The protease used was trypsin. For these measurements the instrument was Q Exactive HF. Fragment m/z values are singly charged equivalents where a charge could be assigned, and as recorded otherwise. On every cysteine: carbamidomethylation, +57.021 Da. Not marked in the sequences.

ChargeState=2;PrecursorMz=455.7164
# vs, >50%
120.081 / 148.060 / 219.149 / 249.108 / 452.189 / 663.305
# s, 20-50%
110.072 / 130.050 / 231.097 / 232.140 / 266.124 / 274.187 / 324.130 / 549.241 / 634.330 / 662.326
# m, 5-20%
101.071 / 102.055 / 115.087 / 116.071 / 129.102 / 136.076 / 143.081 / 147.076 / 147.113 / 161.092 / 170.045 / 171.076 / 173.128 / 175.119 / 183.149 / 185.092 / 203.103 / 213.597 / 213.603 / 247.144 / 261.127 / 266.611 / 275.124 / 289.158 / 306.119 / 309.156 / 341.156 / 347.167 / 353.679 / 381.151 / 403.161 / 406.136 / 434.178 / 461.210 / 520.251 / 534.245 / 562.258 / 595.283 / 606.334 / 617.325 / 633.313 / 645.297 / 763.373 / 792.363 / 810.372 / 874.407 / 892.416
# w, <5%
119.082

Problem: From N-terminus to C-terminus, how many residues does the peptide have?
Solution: Residue count: 8.

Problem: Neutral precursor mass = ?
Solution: That works out to 909.418 Da: (m/z − 1.00728) × 2.

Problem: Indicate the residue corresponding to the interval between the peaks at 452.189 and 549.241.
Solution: Peak-to-peak difference 97.052; matches proline (P), residue mass 97.053.

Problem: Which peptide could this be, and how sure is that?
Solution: ADHQPLTE
Match confidence: 0.98

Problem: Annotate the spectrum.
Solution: 101.071: immonium Q | 102.055: immonium E | 110.072: immonium H | 130.050: y(1)-H2O | 148.060: y(1) | 231.097: y(2)-H2O | 249.108: y(2) | 266.124: int. HQ | 266.611: b(5)-NH3 2+ | 275.124: b(5) 2+ | 306.119: b(3)-H2O | 324.130: b(3) | 353.679: y(6)-H2O 2+ | 381.151: int. DHQ | 434.178: b(4)-H2O | 452.189: b(4) | 549.241: b(5) | 634.330: a(6) | 645.297: b(6)-NH3 | 662.326: b(6) | 763.373: b(7)

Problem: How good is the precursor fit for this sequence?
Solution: Compared with the calculated m/z (455.7169), the error amounts to -1.1 ppm.